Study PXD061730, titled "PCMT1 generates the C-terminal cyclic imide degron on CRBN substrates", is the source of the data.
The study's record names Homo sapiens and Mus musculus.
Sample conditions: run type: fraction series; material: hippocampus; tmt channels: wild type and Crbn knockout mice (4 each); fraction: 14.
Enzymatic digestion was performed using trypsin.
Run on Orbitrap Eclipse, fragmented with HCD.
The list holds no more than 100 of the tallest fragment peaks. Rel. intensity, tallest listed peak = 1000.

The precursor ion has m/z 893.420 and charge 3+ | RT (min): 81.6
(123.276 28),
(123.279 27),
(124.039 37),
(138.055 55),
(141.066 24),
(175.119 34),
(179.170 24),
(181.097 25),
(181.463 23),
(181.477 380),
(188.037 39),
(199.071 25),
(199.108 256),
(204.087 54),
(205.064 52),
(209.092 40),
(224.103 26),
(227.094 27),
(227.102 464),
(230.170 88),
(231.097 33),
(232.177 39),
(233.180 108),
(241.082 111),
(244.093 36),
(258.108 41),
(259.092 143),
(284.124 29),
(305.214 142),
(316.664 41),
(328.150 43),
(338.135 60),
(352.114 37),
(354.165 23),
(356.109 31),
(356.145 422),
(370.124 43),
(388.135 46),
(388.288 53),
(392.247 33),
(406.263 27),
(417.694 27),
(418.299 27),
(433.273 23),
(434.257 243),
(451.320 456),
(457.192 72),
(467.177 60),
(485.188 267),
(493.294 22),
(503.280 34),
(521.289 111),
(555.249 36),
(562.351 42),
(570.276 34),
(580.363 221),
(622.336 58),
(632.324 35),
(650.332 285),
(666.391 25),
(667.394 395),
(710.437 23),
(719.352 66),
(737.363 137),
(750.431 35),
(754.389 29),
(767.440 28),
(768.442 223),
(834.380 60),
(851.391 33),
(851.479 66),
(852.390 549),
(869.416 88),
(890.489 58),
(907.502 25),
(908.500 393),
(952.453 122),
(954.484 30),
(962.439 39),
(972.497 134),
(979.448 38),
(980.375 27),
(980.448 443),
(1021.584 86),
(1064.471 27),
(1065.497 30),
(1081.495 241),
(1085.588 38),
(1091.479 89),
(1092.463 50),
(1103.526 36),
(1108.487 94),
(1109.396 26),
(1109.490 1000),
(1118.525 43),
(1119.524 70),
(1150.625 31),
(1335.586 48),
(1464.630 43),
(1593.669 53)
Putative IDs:
- [+304.2071]-ESESDQEPEEEIGM[+15.9949]TSEK[+304.2071] (confidence 0.99)
Formula: C97[13C]14H178N22[15N]4O47S
Monoisotopic mass: 2677.2409 Da
Share of listed intensity explained: 78%
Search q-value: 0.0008
From protein: Ankyrin-2 (Ank2, Q8C8R3)
Species: Mus musculus
Precursor neutral mass: 2677.238 Da
Stretches of unproven order: P8-E9, G13-M14
Annotation:
y1 451.320
y2 580.363
y3 667.394
y4 768.442
y6 972.497
y7 1085.588
b1 434.257
b2 521.289
b3 650.332
b4 737.363
b5 852.390
b6 980.448
b7 1109.490
b9 1335.586
b10 1464.630
b11 1593.669
y2-H2O 562.351
y4-H2O 750.431
y5-CH4SO 851.479
y6-CH4SO 908.500
y6-H2O 954.484
y7-CH4SO 1021.584
y8-CH4SO 1150.625
b2-H2O 503.280
b3-H2O 632.324
b4-H2O 719.352
b5-H2O 834.380
b6-H2O 962.439
b7-H2O 1091.479
b7-NH3 1092.463
a1 406.263
a2 493.294
a3 622.336
a6 952.453
a7 1081.495
int. EP-CO 199.108
int. GM[+15.9949] 205.064
int. EP-H2O 209.092
int. EP 227.102
int. EE-CO 231.097
int. EE-H2O 241.082
int. DQ 244.093
int. QE 258.108
int. EE 259.092
int. EPE-H2O 338.135
int. EPE 356.145
int. EEE-H2O 370.124
int. EEE 388.135
int. EPEE 485.188
intact tag 305.214